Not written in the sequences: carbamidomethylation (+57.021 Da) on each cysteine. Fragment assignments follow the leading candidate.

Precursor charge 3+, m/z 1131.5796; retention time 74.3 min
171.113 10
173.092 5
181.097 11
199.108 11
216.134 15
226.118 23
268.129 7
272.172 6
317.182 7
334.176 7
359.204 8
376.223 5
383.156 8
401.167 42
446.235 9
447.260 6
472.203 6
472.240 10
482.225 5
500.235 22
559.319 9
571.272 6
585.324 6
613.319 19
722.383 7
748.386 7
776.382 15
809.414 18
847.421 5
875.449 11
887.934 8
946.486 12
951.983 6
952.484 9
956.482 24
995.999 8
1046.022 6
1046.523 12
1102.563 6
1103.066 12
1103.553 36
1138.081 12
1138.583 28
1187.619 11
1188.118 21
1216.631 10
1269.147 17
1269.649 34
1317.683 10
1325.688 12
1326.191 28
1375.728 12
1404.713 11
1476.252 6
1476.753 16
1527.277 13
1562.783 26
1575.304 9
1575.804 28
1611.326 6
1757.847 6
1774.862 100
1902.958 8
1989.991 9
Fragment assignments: 171.113 internal VA, 173.092 b2, 181.097 internal PT-H2O, 199.108 internal PT, 216.134 a3, 226.118 b3-H2O, 272.172 y2, 317.182 internal TSK, 334.176 internal YVA, 359.204 y3, 376.223 internal VLY, 401.167 internal PTSD, 446.235 y4, 447.260 internal LYVA, 500.235 internal PTSDV, 559.319 y5, 613.319 internal PTSDVL, 722.383 y6, 809.414 y7, 887.934 y16^2, 951.983 y17^2, 952.484 y17^2 isotope, 956.482 y8, 1046.022 y19^2, 1046.523 y19^2 isotope, 1102.563 y20^2, 1103.066 y20^2 isotope, 1103.553 y9, 1138.081 y21^2, 1138.583 y21^2 isotope, 1187.619 y22^2, 1188.118 y22^2 isotope, 1216.631 y10, 1269.147 y23^2, 1269.649 y23^2 isotope, 1317.683 y11, 1325.688 y24^2, 1326.191 y24^2 isotope, 1404.713 y12, 1476.252 y27^2, 1476.753 y27^2 isotope, 1562.783 y14, 1575.304 y29^2, 1575.804 y29^2 isotope, 1757.847 y16-NH3, 1774.862 y16, 1902.958 y17, 1989.991 y18
Sequence: ATAPTSDVLYVALTSKPDGTSTLFFSYLSSPR
Estimated probability: 0.99
Could also be: none in contention
PTMs: none
Formula: C154H238N36O50
Theoretical neutral mass: 3391.7188 Da
Precursor mass error: -0.5 ppm
Measured neutral mass: 3391.717 Da
Residues the ladder does not order: A1-T2, P4-T5, S6-V8, P17-D18, G19-T20, P31-R32

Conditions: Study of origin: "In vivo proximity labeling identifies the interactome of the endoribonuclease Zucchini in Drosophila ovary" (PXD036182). Species of origin: Drosophila melanogaster. TurboID proximity labeling in Drosophila ovaries was used to map the proximal proteome of the piRNA biogenesis endoribonuclease Zucchini (Zuc). Biotinylated peptides from ovaries expressing Zuc-TurboID were compared with a control TurboID construct, here a nuclear export signal (NES) TurboID. Conditions of this sample: material: ovary; genotype: transgenic Zucchini-TurboID; treatment: bait: Zucchini-TurboID; extract: streptavidin-enriched biotinylated peptides. Digestion enzyme: trypsin. The measurements used Orbitrap Eclipse as the mass spectrometer and HCD for fragmentation.